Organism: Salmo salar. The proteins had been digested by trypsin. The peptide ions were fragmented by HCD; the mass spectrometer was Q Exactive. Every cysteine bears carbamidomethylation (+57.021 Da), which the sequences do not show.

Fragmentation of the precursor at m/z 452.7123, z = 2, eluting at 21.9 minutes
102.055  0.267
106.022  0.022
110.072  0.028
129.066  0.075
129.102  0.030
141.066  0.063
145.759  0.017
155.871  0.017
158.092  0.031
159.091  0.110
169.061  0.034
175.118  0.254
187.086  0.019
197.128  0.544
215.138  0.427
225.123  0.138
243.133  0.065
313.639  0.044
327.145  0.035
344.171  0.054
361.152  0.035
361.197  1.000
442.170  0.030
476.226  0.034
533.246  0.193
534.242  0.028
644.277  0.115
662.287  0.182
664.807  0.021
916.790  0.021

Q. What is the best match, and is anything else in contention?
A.
1) ELEGDWR (prob. 0.99)

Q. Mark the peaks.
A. 361.197 (y2); 215.138 (a2); 102.055 (a1); 175.118 (y1); 533.246 (y4); 662.287 (y5); 225.123 (b2-18); 644.277 (y5-18); 159.091 (imm W); 243.133 (b2); 344.171 (y2-17); 476.226 (y3); 158.092 (y1-17)

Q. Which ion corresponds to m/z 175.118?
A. mz=175.118; ion=y1; description=the last residue (R), charge 1+

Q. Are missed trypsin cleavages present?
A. It has none.